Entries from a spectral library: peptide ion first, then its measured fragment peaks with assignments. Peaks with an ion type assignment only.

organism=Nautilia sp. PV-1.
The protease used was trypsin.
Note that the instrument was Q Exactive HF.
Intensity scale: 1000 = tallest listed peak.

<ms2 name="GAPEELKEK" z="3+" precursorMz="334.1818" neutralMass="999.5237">
<mz_values>101.071 102.055 129.066 129.102 130.086 147.112 226.118 258.144 276.155 291.495 356.143 372.176 379.207 386.238 404.249 427.734 436.738 469.228 500.271 517.335 628.363 646.375 757.408 775.418</mz_values>
<intensity_values>589 46 226 1000 279 409 176 201 150 512 272 34 134 33 126 43 304 77 87 142 43 229 42 312</intensity_values>
<ion>"a2" "imm(E)" "b2" "y1-H2O" "y1-NH3" "y1" "b3" "y2-H2O" "y2" "y7+++" "internal-PEE" "internal-EEL" "y6-H2O++" "y3-H2O" "y3" "y7-H2O++" "y7++" "internal-PEEL" "internal-EELK" "y4" "y5-H2O" "y5" "y6-H2O" "y6"</ion>
</ms2>
Confidence in the match: very high, 99%

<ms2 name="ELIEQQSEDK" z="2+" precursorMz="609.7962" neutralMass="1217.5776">
<mz_values>129.102 130.086 147.113 215.139 225.123 243.134 262.139 338.207 373.171 478.214 588.263 589.247 606.271 716.323 717.305 734.329 845.361 863.372 976.457</mz_values>
<intensity_values>71 64 102 1000 51 575 298 86 78 269 54 87 186 57 215 216 71 628 404</intensity_values>
<ion>"y1-H2O" "y1-NH3" "y1" "a2" "b2-H2O" "b2" "y2" "b3-H2O" "y3-H2O" "y4" "y5-H2O" "y5-NH3" "y5" "y6-H2O" "y6-NH3" "y6" "y7-H2O" "y7" "y8"</ion>
</ms2>
Confidence in the match: very high, 99%

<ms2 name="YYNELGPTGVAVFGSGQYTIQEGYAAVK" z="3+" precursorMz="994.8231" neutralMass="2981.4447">
<mz_values>101.071 120.081 129.102 130.086 136.076 147.113 171.112 244.093 246.181 258.108 273.118 278.113 292.129 299.138 300.191 317.218 327.132 330.140 339.165 357.177 363.166 388.254 407.156 441.175 520.240 525.300 551.317 570.219 608.340 655.306 683.301 737.382 740.324 848.414 865.439 978.420 978.523 1079.573 1094.516 1148.516 1165.549 1242.637 1264.620 1353.668 1427.704 1514.731 1571.767 1718.827</mz_values>
<intensity_values>83 433 183 197 646 439 153 331 262 89 90 82 183 284 345 315 209 135 78 308 81 371 178 169 198 171 223 314 636 151 194 688 79 437 729 138 568 1000 264 87 288 872 304 77 214 184 331 212</intensity_values>
<ion>"imm(Q)" "imm(F)" "y1-H2O" "y1-NH3" "imm(Y)" "y1" "internal-LG" "internal-NE" "y2" "internal-QE" "internal-SGQ" "internal-YN" "internal-QY" "a2" "y3-NH3" "y3" "b2" "internal-GSGQ" "internal-NEL-H2O" "internal-NEL" "internal-GYAA" "y4" "internal-YNE" "b3" "internal-YNEL" "internal-PTGVAV" "y5" "b4" "y6" "a5" "b5" "y7" "b6" "y8-NH3" "y8" "b9-NH3" "y9" "y10" "b10" "b11-NH3" "b11" "y11" "b12" "y12-NH3" "y13" "y14" "y15" "y16"</ion>
</ms2>
Confidence in the match: very high, 99%

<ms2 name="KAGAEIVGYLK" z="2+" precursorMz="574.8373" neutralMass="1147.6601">
<mz_values>129.102 130.086 136.076 147.113 260.196 371.194 726.414 949.530 1020.569</mz_values>
<intensity_values>1000 193 225 229 199 115 148 354 189</intensity_values>
<ion>"y1-H2O" "y1-NH3" "imm(Y)" "y1" "y2" "internal-GAEI" "b8" "y9" "y10"</ion>
</ms2>
Confidence in the match: very high, 99%